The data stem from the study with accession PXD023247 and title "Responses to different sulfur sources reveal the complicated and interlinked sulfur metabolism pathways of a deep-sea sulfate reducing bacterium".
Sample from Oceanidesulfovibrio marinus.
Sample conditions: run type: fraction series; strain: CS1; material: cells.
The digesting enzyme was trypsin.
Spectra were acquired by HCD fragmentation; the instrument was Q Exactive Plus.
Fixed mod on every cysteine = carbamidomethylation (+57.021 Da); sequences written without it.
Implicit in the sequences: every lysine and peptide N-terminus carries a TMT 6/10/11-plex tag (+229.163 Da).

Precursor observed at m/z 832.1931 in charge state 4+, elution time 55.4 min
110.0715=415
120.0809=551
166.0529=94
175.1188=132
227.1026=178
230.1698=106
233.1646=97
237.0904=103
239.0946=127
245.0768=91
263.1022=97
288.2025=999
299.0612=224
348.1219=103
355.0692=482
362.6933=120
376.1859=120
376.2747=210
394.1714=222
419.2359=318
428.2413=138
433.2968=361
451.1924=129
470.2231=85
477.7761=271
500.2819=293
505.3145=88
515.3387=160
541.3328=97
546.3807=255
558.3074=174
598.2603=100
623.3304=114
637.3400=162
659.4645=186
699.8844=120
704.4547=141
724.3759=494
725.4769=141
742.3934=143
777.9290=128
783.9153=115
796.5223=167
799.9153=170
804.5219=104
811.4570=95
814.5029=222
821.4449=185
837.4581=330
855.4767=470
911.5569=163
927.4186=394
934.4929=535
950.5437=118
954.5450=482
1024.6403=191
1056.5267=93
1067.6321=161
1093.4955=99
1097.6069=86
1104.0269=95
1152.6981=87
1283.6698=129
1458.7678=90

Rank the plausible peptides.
{"AQEPSLVLFDEPESGVDLENMHLIGK": "99%"}

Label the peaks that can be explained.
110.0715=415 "imm(H)"
120.0809=551 "imm(F)"
166.0529=94 "unknown"
175.1188=132 "unknown"
227.1026=178 "int(EP)"
230.1698=106 "cleaved tag"
233.1646=97 "unknown"
237.0904=103 "unknown"
239.0946=127 "unknown"
245.0768=91 "int(DE)"
263.1022=97 "int(FD)"
288.2025=999 "unknown"
299.0612=224 "unknown"
348.1219=103 "unknown"
355.0692=482 "unknown"
362.6933=120 "unknown"
376.1859=120 "int(LFD)"
376.2747=210 "y1"
394.1714=222 "unknown"
419.2359=318 "unknown"
428.2413=138 "unknown"
433.2968=361 "y2"
451.1924=129 "unknown"
470.2231=85 "int(PESGV)"
477.7761=271 "unknown"
500.2819=293 "unknown"
505.3145=88 "unknown"
515.3387=160 "unknown"
541.3328=97 "unknown"
546.3807=255 "y3"
558.3074=174 "b3"
598.2603=100 "unknown"
623.3304=114 "y15^3"
637.3400=162 "unknown"
659.4645=186 "y4"
699.8844=120 "y10^2"
704.4547=141 "unknown"
724.3759=494 "b5-H2O"
725.4769=141 "unknown"
742.3934=143 "b5"
777.9290=128 "y12^2"
783.9153=115 "unknown"
796.5223=167 "y5"
799.9153=170 "unknown"
804.5219=104 "unknown"
811.4570=95 "unknown"
814.5029=222 "unknown"
821.4449=185 "y13^2"
837.4581=330 "b6-H2O"
855.4767=470 "b6"
911.5569=163 "unknown"
927.4186=394 "unknown"
934.4929=535 "y15^2"
950.5437=118 "unknown"
954.5450=482 "b7"
1024.6403=191 "unknown"
1056.5267=93 "y17^2"
1067.6321=161 "b8"
1093.4955=99 "unknown"
1097.6069=86 "unknown"
1104.0269=95 "unknown"
1152.6981=87 "unknown"
1283.6698=129 "y21-H2O^2"
1458.7678=90 "b11"

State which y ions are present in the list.
y1, y2, y3, y4, y5, y10, y12, y13, y15 and y17.

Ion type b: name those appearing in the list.
b3, b5, b6, b7, b8 and b11.

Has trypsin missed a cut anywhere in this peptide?
No missed cleavages.